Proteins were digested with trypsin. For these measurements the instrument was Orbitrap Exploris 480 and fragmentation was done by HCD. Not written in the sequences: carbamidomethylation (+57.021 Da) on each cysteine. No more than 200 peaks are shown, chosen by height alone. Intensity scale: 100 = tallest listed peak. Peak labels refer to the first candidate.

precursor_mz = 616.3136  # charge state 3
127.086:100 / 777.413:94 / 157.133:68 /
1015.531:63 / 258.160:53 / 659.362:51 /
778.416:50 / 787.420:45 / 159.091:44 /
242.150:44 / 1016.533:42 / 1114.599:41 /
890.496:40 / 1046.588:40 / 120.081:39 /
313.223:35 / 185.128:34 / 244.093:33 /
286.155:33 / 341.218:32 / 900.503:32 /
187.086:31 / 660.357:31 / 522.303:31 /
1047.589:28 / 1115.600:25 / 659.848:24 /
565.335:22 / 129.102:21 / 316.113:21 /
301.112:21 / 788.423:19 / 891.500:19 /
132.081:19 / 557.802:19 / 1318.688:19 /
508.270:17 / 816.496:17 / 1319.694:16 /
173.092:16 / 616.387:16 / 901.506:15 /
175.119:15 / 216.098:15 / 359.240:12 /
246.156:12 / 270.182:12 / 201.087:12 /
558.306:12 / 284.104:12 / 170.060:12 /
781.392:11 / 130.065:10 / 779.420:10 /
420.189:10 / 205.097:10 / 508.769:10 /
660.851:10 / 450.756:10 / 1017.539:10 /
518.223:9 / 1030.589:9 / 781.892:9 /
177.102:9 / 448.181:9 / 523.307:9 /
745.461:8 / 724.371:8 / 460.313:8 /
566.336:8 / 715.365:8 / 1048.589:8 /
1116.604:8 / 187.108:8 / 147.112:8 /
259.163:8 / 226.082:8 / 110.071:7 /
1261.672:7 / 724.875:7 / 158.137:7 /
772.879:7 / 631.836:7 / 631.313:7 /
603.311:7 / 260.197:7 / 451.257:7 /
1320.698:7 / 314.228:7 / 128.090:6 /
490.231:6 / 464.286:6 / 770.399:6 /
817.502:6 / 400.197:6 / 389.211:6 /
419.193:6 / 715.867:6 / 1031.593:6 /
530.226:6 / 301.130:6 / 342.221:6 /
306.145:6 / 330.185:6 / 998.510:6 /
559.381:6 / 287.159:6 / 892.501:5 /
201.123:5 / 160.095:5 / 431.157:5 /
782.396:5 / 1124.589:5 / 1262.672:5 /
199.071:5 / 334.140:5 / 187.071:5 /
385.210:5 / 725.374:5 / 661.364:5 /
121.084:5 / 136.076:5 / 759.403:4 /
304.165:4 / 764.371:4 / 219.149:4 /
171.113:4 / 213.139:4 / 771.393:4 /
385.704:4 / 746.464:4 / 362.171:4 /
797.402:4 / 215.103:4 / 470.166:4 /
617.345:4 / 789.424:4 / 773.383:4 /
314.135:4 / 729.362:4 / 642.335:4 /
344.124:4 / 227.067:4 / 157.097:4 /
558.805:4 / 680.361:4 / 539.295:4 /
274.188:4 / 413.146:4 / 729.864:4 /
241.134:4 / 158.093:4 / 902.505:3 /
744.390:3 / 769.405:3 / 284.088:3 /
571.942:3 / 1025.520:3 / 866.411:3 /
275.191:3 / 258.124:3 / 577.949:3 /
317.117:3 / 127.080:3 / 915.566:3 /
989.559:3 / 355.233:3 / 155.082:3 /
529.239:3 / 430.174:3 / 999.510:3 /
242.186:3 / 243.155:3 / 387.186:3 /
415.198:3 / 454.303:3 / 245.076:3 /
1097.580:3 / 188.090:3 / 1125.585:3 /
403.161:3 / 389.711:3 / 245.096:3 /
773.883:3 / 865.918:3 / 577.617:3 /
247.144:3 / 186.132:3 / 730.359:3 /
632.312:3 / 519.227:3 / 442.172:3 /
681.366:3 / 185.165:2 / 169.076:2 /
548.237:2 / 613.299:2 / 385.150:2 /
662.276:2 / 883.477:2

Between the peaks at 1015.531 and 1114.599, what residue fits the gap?
The residue mass of valine (V) is 99.068, which matches the gap of 99.068.

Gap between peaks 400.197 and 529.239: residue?
They sit 129.042 apart, and that matches glutamate (E) (residue mass 129.043).

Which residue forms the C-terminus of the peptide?
Arginine, R.

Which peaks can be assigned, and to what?
  110.071 imm H
  120.081 imm F
  121.084 imm F isotope
  136.076 imm Y
  158.093 y1-NH3
  159.091 imm W
  160.095 imm W isotope
  175.119 y1
  246.156 y2
  258.160 a2
  259.163 a2 isotope
  286.155 b2
  287.159 b2 isotope
  301.112 internal-NEG
  304.165 internal-GFV
  330.185 y5²⁺
  334.140 internal-EGF
  359.240 y3
  362.171 internal-FVD
  385.704 y6-NH3²⁺
  400.197 b3
  419.193 internal-GFVD
  430.174 internal-WNE
  448.181 internal-NEGF
  450.756 y7²⁺
  451.257 y7²⁺ isotope
  508.270 y8²⁺
  508.769 y8²⁺ isotope
  522.303 y4
  523.307 y4 isotope
  529.239 b4
  557.802 y9²⁺
  558.306 y9²⁺ isotope
  558.805 y9²⁺ 2nd isotope
  642.335 y5-NH3
  659.362 y5
  659.848 y11²⁺
  715.365 y12-H2O²⁺
  715.867 y12-H2O²⁺ isotope
  724.371 y12²⁺
  724.875 y12²⁺ isotope
  725.374 y12²⁺ 2nd isotope
  770.399 y6-NH3
  772.879 y13-NH3²⁺
  773.383 y13-NH3²⁺ isotope
  773.883 y13-NH3²⁺ 2nd isotope
  781.392 y13²⁺
  781.892 y13²⁺ isotope
  782.396 y13²⁺ 2nd isotope
  787.420 y6
  788.423 y6 isotope
  789.424 y6 2nd isotope
  865.918 y14-NH3²⁺
  883.477 y7-NH3
  900.503 y7
  901.506 y7 isotope
  902.505 y7 2nd isotope
  998.510 y8-NH3
  999.510 y8-NH3 isotope
  1015.531 y8
  1016.533 y8 isotope
  1017.539 y8 2nd isotope
  1097.580 y9-NH3
  1114.599 y9
  1115.600 y9 isotope
  1116.604 y9 2nd isotope
  1261.672 y10
  1262.672 y10 isotope
  1318.688 y11
  1319.694 y11 isotope
  1320.698 y11 2nd isotope

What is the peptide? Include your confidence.
VWNEGFVDIQHYIAR (prob. 99%)

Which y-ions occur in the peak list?
y1, y2, y3, y4, y5, y6, y7, y8, y9, y10, y11, y12 and y13.

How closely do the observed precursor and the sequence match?
+1.5 ppm, based on a calculated m/z of 616.3127.

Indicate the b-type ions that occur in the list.
b2, b3 and b4.